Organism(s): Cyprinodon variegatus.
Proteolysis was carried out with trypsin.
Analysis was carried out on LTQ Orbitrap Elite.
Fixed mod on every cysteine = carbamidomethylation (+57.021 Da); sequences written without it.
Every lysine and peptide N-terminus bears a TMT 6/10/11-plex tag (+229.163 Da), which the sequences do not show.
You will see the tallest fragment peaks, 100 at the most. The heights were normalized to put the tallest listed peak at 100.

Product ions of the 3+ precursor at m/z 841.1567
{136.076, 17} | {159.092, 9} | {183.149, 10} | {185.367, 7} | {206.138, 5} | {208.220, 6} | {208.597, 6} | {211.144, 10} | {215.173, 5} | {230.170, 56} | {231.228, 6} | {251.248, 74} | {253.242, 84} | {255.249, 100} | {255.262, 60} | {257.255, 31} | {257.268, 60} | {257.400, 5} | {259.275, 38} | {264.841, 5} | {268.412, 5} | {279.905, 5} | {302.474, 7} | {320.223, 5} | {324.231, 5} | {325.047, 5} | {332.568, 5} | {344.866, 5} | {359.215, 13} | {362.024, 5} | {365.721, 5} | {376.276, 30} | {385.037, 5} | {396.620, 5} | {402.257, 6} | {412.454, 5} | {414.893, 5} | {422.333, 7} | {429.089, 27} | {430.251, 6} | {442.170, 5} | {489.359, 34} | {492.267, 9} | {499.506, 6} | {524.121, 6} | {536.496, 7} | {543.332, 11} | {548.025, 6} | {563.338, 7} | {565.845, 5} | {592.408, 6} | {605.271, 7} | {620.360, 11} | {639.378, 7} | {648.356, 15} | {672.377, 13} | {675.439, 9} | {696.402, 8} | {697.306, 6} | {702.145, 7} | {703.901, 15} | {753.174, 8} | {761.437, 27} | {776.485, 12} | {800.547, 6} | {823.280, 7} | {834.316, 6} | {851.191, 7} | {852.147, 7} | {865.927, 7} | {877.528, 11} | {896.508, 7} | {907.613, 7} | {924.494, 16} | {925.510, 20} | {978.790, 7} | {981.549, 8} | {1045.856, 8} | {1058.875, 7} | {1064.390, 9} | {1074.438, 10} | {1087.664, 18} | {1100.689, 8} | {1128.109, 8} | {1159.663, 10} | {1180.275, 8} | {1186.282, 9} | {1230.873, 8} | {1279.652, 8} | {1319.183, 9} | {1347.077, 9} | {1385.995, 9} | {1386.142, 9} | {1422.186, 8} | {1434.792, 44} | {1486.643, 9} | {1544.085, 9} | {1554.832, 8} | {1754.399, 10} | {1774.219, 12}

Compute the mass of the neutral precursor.
Computed: 2520.448 Da. Method: (m/z − 1.00728) × 3.

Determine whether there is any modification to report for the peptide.
Nope.

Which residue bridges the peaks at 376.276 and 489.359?
Observed 113.083, residue mass 113.084, matched to leucine or isoleucine (L/I).

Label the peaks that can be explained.
376.276 [y1+ +K] | 489.359 [y2+ +L] | 675.439 [y3+ +W] | 776.485 [y4+ +T] | 877.528 [y5+ +T] | 1087.664 [y7+ +PL] | 359.215 [b1+ +E] | 430.251 [b2+ +A] | 543.332 [b3+ +L] | 672.377 [b4+ +E] | 1434.792 [b8+] | 981.549 [y12-NH3++] | 402.257 [a2+] | 159.092 [immonium W] | 230.170 [tag ion]

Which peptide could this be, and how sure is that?
#1 EALEKEFEPLTTWLK | 99%

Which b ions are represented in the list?
b1, b2, b3, b4 and b8.